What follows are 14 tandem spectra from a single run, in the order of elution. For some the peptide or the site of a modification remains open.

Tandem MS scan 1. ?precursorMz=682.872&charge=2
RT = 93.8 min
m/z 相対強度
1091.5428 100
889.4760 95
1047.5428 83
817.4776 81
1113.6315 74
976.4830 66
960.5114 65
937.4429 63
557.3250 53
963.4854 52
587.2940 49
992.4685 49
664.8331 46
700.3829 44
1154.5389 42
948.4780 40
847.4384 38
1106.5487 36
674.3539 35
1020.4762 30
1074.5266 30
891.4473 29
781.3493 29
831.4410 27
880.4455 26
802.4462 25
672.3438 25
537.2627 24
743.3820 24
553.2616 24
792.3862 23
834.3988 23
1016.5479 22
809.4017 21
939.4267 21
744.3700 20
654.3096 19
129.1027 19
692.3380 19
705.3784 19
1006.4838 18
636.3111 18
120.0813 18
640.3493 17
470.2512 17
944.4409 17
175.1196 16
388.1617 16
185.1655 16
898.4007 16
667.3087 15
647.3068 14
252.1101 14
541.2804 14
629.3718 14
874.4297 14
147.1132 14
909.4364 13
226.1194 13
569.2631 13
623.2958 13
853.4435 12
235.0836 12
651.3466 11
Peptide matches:
1. NHPQMIAVLVDK (weak)
Assignments: y1-H2O 129.1027; y1 147.1132; b2-NH3 235.0836; b2 252.1101; y10++ 557.3250; precursor-NH3++ 674.3539; b7 792.3862; b8-NH3 874.4297; b8 891.4473; y10 1113.6315

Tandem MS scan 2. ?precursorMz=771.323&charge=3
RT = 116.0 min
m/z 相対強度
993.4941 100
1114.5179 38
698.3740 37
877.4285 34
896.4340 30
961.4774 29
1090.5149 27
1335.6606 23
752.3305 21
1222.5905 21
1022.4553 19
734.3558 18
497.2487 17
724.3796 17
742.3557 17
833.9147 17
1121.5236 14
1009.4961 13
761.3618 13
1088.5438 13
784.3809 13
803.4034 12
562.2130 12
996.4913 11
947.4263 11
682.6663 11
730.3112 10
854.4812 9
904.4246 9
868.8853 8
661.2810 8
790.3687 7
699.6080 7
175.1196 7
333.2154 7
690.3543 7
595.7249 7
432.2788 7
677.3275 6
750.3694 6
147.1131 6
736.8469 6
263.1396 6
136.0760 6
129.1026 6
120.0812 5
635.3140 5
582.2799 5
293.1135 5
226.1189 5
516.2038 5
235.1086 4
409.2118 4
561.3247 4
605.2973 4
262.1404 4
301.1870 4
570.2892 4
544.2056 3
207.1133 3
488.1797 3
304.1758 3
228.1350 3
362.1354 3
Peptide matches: no peptide assigned

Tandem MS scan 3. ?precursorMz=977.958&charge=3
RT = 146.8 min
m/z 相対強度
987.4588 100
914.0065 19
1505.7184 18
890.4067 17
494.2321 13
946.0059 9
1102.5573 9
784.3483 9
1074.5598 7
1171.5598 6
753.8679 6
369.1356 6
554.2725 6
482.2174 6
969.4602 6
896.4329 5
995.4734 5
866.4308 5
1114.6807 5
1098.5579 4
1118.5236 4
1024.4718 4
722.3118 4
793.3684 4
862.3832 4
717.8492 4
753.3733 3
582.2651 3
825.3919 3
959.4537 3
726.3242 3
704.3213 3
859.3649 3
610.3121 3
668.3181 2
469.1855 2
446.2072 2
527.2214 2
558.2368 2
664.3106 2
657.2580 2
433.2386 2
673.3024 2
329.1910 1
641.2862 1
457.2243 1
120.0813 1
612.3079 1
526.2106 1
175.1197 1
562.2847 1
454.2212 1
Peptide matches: no confident match

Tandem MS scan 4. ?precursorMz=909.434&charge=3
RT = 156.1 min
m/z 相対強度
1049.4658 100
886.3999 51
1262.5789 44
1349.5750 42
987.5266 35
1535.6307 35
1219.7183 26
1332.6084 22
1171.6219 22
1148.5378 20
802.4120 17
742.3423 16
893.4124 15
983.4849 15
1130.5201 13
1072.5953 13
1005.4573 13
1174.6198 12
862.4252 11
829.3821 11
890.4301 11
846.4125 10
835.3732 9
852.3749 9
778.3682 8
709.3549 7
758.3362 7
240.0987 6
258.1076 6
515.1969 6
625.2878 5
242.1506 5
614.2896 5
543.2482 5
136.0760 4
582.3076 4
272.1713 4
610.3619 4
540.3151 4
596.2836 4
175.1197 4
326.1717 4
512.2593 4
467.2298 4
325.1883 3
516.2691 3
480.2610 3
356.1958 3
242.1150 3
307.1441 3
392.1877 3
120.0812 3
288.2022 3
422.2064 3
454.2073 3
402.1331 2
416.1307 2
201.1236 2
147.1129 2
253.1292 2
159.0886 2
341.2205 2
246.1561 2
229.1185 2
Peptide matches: unknown
A peptide near this m/z would explain some peaks: EQINQLTSYIDASNVYGSTEHEAR/3 at m/z 909.10, with y1 175.1197; y2 246.1561; b2 258.1076; y4 512.2593; y7 829.3821; y8 886.3999; y9 1049.4658; y10 1148.5378; y11 1262.5789

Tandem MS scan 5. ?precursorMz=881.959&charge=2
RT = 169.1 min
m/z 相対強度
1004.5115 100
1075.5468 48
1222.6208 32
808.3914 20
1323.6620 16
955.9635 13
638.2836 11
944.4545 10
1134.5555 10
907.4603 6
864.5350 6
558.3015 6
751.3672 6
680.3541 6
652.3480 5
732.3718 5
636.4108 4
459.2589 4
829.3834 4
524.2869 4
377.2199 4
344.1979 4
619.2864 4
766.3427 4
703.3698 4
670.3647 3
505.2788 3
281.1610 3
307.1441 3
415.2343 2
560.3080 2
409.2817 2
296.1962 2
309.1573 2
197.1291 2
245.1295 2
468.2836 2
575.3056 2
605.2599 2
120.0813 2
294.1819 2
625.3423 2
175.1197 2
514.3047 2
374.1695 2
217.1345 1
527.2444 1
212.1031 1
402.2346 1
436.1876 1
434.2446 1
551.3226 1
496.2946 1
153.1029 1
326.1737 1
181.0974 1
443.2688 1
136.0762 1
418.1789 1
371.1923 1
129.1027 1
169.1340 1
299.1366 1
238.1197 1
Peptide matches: not identified

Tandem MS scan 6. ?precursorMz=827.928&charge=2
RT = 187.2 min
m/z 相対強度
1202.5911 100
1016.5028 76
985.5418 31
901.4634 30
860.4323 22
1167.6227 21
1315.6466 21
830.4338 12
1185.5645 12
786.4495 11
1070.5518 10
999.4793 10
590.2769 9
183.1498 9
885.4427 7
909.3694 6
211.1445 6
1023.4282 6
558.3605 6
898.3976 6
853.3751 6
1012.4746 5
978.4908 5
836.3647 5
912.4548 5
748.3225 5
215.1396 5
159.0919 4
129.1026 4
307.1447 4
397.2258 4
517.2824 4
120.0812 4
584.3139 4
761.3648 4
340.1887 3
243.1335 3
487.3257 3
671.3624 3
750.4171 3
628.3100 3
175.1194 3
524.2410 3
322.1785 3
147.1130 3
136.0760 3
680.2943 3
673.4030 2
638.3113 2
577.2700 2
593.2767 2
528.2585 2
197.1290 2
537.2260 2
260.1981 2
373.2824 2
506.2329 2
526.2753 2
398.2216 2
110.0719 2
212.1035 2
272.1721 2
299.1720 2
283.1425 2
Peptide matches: none found

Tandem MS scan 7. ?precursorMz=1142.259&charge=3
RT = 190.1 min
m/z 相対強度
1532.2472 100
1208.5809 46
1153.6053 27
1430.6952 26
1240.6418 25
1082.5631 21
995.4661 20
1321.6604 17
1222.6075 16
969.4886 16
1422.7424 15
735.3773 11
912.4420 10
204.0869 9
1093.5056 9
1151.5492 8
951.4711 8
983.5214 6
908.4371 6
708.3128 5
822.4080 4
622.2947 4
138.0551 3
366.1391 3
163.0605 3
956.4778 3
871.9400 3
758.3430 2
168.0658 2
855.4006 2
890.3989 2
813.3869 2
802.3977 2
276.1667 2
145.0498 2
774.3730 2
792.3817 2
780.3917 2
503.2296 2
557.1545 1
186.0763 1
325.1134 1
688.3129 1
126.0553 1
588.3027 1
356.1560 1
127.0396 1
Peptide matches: no confident match

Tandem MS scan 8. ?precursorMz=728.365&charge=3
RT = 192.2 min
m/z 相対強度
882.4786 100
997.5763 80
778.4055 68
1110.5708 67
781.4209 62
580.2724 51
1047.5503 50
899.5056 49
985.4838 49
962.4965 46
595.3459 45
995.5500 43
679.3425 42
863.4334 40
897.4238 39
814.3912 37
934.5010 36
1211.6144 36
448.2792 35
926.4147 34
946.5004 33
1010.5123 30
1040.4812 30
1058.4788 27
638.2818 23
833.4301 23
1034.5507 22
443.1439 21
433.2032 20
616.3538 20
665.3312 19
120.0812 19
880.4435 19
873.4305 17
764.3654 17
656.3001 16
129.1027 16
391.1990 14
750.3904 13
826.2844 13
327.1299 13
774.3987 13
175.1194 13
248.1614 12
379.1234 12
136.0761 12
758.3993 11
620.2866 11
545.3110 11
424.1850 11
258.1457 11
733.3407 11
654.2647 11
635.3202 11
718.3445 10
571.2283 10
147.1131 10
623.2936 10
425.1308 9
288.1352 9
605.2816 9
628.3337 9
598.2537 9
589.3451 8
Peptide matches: unknown

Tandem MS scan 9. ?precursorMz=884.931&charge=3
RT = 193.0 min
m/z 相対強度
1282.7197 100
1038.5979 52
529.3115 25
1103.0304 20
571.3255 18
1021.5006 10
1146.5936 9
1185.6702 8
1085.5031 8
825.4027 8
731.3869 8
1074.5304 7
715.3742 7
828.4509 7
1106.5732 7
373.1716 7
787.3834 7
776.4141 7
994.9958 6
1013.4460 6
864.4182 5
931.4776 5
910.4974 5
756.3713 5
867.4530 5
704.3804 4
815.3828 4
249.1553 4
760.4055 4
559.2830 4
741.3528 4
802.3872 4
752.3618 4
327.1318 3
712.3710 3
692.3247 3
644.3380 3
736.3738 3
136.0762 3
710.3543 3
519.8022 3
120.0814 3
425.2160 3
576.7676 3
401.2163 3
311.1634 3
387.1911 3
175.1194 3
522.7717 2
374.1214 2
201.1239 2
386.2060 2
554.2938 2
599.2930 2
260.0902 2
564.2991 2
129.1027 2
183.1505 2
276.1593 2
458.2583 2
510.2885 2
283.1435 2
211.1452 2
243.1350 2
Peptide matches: not identified

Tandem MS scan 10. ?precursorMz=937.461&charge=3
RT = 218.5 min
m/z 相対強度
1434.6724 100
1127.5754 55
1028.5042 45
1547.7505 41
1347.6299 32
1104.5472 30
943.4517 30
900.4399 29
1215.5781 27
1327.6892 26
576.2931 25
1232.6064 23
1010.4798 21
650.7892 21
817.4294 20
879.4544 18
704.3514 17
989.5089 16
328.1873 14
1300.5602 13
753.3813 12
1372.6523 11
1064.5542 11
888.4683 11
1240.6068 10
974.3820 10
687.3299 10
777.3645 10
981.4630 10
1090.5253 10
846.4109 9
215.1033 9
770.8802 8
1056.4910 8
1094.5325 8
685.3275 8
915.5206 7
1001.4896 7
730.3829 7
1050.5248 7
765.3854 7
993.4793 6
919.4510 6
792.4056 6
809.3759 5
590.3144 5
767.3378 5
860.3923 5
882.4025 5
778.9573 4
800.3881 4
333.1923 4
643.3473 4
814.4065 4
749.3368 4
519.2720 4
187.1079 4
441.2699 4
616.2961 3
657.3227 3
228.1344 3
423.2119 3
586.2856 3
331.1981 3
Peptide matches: none found
A peptide near this m/z would explain some peaks: DVILSDQDTALQGWWK/2 at m/z 937.97, with b2 215.1033; b3 328.1873; y2 333.1923; b4 441.2699; y3 519.2720; y4 576.2931; y5 704.3514; y7 888.4683; y9 1104.5472; y10 1232.6064; y11 1347.6299; y12 1434.6724; y13 1547.7505

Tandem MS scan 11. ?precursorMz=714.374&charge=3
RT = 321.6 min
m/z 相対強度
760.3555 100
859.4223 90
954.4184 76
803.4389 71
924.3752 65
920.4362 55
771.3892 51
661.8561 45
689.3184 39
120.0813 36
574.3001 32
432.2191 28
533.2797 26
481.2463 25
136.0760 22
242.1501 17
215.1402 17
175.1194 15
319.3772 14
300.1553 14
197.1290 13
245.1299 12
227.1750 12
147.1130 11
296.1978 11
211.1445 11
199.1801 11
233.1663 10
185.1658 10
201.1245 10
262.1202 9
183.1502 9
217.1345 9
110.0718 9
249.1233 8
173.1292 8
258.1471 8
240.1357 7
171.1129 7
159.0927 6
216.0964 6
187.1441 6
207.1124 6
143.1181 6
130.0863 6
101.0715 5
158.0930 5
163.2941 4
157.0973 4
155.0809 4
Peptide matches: unidentified

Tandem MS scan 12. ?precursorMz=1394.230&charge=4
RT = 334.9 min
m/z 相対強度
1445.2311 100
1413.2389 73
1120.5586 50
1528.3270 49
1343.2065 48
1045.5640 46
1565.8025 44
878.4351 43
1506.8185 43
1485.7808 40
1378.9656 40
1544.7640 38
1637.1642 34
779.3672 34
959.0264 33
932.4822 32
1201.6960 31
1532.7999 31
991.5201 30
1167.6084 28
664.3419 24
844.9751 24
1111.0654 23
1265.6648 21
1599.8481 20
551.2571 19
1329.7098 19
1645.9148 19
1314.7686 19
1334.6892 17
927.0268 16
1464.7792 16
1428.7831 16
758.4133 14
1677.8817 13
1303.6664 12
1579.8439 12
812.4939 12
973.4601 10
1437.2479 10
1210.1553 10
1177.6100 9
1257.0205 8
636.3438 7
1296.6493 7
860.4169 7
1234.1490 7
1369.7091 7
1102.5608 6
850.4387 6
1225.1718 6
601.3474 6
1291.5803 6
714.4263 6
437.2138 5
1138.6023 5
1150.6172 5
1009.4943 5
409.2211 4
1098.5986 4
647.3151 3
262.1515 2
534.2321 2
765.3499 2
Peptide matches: not identified

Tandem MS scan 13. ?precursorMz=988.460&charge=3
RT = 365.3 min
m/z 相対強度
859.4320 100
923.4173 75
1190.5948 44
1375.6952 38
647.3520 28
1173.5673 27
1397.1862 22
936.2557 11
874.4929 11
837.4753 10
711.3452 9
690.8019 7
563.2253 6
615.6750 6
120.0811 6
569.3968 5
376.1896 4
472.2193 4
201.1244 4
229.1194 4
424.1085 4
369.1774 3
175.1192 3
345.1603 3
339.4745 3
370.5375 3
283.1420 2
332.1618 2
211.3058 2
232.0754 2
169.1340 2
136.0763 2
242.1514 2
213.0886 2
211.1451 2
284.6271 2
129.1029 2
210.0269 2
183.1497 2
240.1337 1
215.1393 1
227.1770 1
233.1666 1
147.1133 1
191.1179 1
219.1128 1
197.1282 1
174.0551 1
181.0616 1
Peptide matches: none found

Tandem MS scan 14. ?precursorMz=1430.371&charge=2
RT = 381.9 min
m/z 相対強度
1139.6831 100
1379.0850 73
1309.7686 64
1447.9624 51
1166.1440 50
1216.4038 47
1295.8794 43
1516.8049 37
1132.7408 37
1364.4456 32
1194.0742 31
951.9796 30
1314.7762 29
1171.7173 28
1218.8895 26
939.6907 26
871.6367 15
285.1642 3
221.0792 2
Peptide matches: unassigned

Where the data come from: Species in the dataset: Homo sapiens and Toxoplasma gondii RH. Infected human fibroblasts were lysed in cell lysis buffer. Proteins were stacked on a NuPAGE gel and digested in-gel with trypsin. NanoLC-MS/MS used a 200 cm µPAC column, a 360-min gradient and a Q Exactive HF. Protease for the digest: trypsin. Instrument | Q Exactive HF.